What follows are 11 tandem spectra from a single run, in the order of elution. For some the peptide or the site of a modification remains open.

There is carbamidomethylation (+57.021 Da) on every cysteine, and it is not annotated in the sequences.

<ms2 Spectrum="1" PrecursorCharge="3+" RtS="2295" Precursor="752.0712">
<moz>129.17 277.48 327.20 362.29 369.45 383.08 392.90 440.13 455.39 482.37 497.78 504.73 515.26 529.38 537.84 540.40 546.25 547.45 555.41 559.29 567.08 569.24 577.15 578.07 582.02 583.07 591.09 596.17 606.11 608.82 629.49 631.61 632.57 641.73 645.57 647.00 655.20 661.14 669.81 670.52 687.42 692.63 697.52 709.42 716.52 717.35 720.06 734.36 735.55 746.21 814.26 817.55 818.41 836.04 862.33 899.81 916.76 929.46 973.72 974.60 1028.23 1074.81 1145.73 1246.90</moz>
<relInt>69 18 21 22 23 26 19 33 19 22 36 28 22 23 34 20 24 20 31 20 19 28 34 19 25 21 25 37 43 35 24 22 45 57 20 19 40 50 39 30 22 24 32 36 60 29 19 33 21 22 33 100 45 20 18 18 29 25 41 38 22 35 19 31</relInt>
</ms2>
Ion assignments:
629.49: y6
716.52: y7
817.55: y8
916.76: y9
973.72: y10
1074.81: y11
537.84: y11++
1145.73: y12
1246.90: y13
814.26: y16++
1028.23: y20++
529.38: b5
555.41: b10++
591.09: b11++
641.73: b12++
669.81: b13++
582.02: b11-H2O++
632.57: b12-H2O++
661.14: b13-H2O++ or b20+++
717.35: y7 isotope
818.41: y8 isotope
Proposed sequence: KAVMVVHNETATGVTSNIGAVR [0.99]
Calculated mass: 2253.1899 Da | Precursor mass error: +0.8 ppm | Explained intensity: 41% | Bond coverage: 11 of 21

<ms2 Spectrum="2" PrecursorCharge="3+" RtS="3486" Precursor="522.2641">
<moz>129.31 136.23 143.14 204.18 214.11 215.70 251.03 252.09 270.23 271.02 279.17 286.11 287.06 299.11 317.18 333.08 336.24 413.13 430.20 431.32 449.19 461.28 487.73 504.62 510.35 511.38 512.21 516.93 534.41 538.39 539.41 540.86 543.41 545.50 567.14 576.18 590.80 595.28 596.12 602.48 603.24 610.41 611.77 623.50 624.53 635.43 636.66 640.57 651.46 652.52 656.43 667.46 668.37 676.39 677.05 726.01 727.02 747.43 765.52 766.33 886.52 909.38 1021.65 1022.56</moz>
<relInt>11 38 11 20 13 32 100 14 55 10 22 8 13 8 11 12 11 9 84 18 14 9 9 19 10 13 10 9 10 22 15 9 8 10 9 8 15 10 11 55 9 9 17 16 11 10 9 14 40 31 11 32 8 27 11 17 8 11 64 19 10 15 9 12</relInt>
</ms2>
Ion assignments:
333.08: y3
430.20: y4
215.70: y4++
543.41: y5
656.43: y6
886.52: y8
540.86: y10++
576.18: y11++
611.77: y12++
676.39: y13++
726.01: y14++
214.11: b2
909.38: b9
1022.56: b10
667.46: y13-H2O++
431.32: y4 isotope
Proposed sequence: (+43.01)-AVEAAGHDDLLPGTR [0.70] or anything else [0.30]

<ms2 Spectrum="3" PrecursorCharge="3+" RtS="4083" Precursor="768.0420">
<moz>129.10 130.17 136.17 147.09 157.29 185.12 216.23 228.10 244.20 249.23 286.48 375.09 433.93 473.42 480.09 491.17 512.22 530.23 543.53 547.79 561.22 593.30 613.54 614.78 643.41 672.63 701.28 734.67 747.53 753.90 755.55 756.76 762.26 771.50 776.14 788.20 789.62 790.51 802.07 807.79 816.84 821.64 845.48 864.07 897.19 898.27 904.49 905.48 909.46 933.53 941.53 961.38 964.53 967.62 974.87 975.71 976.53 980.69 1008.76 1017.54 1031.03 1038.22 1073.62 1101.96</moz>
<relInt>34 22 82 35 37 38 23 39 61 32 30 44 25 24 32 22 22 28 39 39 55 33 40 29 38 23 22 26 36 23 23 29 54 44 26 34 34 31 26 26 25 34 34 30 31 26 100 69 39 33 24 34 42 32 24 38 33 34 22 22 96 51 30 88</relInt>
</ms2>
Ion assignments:
147.09: y1
244.20: y2
375.09: y3
561.22: y5
904.49: y8
1017.54: y9
816.84: y15++
1101.96: y21++
734.67: y21+++
228.10: b3
756.76: b15++
821.64: b16++
129.10: a2 or y1-H2O
136.17: imm Y
905.48: y8 isotope
Proposed sequence: VGALEEAHGGSLYIDEVADMPK picked at isotope +1 [0.99]
Calculated mass: 2300.0995 Da | Explained intensity: 32% | Bond coverage: 11 of 21 | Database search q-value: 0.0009 | Protein's organism: Methylorubrum extorquens

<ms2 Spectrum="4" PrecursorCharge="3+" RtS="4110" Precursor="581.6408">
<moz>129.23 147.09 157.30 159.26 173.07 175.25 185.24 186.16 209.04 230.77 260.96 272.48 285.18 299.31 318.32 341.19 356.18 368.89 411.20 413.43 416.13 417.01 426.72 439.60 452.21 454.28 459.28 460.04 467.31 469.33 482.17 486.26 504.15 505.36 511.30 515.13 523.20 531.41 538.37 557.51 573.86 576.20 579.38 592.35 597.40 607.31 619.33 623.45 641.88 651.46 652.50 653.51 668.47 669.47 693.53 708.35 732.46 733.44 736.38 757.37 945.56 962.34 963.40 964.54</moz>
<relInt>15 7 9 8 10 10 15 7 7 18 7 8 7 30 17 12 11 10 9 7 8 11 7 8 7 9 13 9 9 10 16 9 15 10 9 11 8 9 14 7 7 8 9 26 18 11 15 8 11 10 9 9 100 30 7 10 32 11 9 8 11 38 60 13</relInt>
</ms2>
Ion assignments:
147.09: y1
318.32: y3
504.15: y4
619.33: y5
732.46: y6
962.34: y8
482.17: y8++
538.37: y9++
573.86: y10++
356.18: b3
469.33: b4
597.40: b5
299.31: b5++
668.47: b6
129.23: y1-H2O
486.26: y4-H2O
452.21: b4-NH3
579.38: b5-H2O
651.46: b6-NH3
159.26: imm W
669.47: b6 isotope
733.44: y6 isotope
Proposed sequence: KNIIQALN(+0.98)DLDWGNK [0.95]
Calculated mass: 1741.8999 Da | Precursor mass error: +0.4 ppm | Explained intensity: 48% | Bond coverage: 10 of 14 | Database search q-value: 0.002 | Protein's organism: Methylorubrum extorquens

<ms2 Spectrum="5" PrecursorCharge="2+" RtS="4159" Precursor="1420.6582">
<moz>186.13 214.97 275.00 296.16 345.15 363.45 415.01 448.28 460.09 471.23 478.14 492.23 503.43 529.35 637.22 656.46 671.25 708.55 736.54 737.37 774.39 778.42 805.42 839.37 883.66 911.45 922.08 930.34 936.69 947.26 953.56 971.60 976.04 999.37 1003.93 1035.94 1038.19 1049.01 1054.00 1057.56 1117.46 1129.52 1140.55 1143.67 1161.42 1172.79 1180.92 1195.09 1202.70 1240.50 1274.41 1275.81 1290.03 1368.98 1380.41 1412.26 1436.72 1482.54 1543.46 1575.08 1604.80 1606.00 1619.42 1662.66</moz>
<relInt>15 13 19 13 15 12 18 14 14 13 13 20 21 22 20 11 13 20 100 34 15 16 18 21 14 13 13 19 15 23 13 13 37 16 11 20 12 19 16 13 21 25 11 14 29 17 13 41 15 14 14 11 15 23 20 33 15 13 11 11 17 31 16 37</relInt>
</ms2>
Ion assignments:
736.54: y6
936.69: y8
1604.80: y14
637.22: b5
839.37: b7
460.09: b4-NH3
1161.42: b10-NH3
345.15: b3-H2O or y3-H2O
363.45: y3 or b3
737.37: y6 isotope
Proposed sequence: NFTNCDSLLIGDQCGAHTVPYIESK picked at isotope +1 [0.40] or anything else [0.60]

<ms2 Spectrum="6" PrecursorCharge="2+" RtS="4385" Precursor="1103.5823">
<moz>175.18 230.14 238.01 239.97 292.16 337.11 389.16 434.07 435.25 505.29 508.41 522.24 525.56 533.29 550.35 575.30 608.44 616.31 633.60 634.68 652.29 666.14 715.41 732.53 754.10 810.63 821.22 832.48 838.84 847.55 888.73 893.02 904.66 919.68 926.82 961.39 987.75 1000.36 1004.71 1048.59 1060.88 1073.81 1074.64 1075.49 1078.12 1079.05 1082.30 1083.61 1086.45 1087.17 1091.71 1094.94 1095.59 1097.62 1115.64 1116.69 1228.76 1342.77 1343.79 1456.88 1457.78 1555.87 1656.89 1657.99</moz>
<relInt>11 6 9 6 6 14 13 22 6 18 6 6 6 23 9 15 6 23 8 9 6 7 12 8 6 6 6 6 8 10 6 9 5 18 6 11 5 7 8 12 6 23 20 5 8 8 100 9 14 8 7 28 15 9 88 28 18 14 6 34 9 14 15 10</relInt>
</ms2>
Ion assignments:
175.18: y1
389.16: y3
575.30: y5
832.48: y8
919.68: y9
1115.64: y11
1228.76: y12
1342.77: y13
1456.88: y14
1555.87: y15
1656.89: y16
238.01: b2
337.11: b3
550.35: b5
1091.71: b10
1097.62: y11-H2O
1004.71: y20-H2O++
434.07: b4-NH3
533.29: b5-NH3
732.53: b7-H2O
847.55: b8-NH3
961.39: b9-NH3
522.24: a5
1094.94: parent-H2O++
435.25: b4-NH3 isotope
1116.69: y11 isotope
1343.79: y13 isotope
1457.78: y14 isotope
1657.99: y16 isotope
Proposed sequence: (+43.01)-HGVNVTVNNLPVSGSIGETLR [0.90]
Calculated mass: 2205.1502 Da | Precursor mass error: -0.1 ppm | Explained intensity: 53% | Bond coverage: 13 of 20 | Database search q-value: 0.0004

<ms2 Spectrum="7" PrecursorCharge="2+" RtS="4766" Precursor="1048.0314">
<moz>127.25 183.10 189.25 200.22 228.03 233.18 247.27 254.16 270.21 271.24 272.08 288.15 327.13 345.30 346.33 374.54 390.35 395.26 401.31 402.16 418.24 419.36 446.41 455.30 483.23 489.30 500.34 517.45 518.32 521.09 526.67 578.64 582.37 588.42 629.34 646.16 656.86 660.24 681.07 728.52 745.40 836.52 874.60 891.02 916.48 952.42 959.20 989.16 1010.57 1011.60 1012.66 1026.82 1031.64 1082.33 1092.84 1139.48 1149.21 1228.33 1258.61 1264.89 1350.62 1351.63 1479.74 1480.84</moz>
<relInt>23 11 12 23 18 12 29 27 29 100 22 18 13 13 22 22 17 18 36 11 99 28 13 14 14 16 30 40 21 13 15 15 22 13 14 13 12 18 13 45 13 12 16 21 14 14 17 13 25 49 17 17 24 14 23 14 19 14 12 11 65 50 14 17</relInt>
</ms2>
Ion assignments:
728.52: y6
1010.57: y10
1139.48: y11
1350.62: y13
1479.74: y14
271.24: b2
418.24: b3
517.45: b4
745.40: b6
345.30: y3-H2O
254.16: b2-NH3
401.31: b3-NH3
500.34: b4-NH3
390.35: a3
489.30: a4
588.42: a5
402.16: b3-NH3 isotope
419.36: b3 isotope
1351.63: y13 isotope
Proposed sequence: VK(+43.01)FVVEPNEPGAGFAFESK [0.25] or (+43.01)-VKFVVEPNEPGAGFAFESK [0.15] or anything else [0.60]

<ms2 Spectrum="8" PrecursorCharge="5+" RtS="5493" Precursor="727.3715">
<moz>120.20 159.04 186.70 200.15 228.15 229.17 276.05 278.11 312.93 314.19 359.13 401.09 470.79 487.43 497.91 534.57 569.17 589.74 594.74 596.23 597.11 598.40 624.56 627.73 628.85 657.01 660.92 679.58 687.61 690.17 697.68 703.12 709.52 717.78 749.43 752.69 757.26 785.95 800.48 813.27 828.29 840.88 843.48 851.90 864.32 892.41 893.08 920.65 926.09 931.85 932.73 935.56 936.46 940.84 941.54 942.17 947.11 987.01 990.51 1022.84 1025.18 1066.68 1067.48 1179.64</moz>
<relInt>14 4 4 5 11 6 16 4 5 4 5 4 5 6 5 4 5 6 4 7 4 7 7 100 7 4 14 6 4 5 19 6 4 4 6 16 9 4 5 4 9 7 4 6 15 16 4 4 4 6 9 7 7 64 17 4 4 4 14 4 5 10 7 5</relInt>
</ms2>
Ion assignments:
359.13: y3
487.43: y4
624.56: y5
1066.68: y9
892.41: y15++
940.84: y16++
627.73: y16+++
990.51: y17++
228.15: b2
598.40: b6
864.32: b8
1179.64: b11
828.29: b15++
926.09: b17++
200.15: a2
120.20: imm F
Proposed sequence: (+43.01)-ALLDAAHEAMLEAFQVPPGDRYQIVTEHKPSR [0.80] or anything else [0.20]

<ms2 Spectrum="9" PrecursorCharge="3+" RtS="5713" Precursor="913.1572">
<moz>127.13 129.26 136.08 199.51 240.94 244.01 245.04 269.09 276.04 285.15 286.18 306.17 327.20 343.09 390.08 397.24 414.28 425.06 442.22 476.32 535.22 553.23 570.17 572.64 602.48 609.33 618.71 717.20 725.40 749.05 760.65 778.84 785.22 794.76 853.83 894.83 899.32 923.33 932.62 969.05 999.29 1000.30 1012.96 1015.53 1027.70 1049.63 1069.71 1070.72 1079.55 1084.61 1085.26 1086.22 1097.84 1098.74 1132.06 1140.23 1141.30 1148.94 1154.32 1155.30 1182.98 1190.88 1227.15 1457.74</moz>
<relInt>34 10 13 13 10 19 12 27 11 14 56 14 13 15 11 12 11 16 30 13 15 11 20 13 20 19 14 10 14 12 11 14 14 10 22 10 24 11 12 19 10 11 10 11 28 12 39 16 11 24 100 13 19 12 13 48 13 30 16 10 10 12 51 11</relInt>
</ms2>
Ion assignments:
602.48: y5
717.20: y6
1069.71: y10
923.33: y17++
1084.61: y20++
1148.94: y21++
1227.15: y23++
286.18: b2
343.09: b3
442.22: b4
570.17: b5
1079.55: b10
778.84: b14++
269.09: b2-NH3
553.23: b5-NH3
414.28: a4
136.08: imm Y
1070.72: y10 isotope
Proposed sequence: NK(+43.01)GVQPLLDAVVDYLPSPADRGEIK [0.25] or (+43.01)-NKGVQPLLDAVVDYLPSPADRGEIK [0.10] or anything else [0.65]

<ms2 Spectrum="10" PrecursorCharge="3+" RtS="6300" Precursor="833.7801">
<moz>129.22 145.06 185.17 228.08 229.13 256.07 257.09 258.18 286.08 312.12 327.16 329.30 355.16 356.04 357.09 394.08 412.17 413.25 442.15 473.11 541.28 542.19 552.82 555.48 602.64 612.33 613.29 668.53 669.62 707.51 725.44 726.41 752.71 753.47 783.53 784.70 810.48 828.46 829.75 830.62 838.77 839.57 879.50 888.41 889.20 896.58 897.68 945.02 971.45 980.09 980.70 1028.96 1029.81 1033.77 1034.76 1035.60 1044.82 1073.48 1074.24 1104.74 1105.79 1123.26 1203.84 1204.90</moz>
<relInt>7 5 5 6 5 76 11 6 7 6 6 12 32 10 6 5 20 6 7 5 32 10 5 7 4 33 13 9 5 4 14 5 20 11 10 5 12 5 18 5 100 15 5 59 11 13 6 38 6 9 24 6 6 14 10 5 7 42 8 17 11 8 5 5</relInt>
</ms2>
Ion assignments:
329.30: y3
442.15: y4
555.48: y5
668.53: y6
783.53: y7
896.58: y8
1033.77: y9
1104.74: y10
552.82: y10++
1203.84: y11
602.64: y11++
752.71: y14++
838.77: y16++
888.41: y17++
945.02: y18++
980.09: y19++
1044.82: y20++
1073.48: y21++
256.07: b2
355.16: b3
412.17: b4
541.28: b5
612.33: b6
725.44: b7
1029.81: b20++
312.12: y3-NH3
829.75: y16-H2O++
707.51: b7-H2O
228.08: a2
327.16: a3
356.04: b3 isotope
413.25: b4 isotope
542.19: b5 isotope
613.29: b6 isotope
669.62: y6 isotope
726.41: b7 isotope
784.70: y7 isotope
897.68: y8 isotope
1034.76: y9 isotope
1105.79: y10 isotope
1204.90: y11 isotope
Proposed sequence: (+27.99)-VQVGEALVGDGNEVAHIDLIIGPR [0.90]
Calculated mass: 2498.3129 Da | Precursor mass error: +2.2 ppm | Explained intensity: 80% | Bond coverage: 17 of 23 | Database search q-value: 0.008 | Protein's organism: Methylorubrum extorquens

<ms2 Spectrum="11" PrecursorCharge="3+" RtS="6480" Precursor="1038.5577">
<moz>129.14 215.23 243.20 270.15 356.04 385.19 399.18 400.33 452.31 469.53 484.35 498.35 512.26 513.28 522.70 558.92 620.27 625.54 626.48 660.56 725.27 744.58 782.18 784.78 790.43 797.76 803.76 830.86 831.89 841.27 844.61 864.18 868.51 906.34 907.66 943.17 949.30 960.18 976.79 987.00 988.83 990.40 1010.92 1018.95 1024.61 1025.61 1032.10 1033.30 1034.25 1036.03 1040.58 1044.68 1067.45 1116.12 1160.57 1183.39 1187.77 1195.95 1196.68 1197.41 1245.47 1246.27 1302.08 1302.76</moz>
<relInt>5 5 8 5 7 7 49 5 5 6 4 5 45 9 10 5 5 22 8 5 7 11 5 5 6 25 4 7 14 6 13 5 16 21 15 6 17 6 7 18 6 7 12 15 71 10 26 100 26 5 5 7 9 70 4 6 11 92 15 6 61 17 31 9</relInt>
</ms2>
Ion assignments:
1044.68: y9
960.18: y16++
1010.92: y17++
1067.45: y18++
1195.95: y20++
797.76: y20+++
1245.47: y21++
1302.08: y22++
868.51: y22+++
949.30: y24+++
987.00: y25+++
270.15: b2
399.18: b3
512.26: b4
625.54: b5
129.14: a1
484.35: a4
522.70: y13+++ or y9++
831.89: b14++ or y14++
400.33: b3 isotope
513.28: b4 isotope
626.48: b5 isotope
Proposed sequence: (+43.01)-LLELLVCPLTKEPLEYDAAREELISR [0.40] or anything else [0.60]

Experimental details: Organism(s): Methylorubrum extorquens PA1. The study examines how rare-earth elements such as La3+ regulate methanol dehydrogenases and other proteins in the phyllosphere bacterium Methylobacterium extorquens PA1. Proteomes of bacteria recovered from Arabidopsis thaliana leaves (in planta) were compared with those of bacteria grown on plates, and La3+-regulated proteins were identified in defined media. Conditions of this sample: strain: PA1; material: bacterial cells. Peptides were generated by digestion with trypsin. Instrument = Orbitrap Fusion; fragmentation = HCD. The fragment scans are low resolution (about ±0.5 m/z).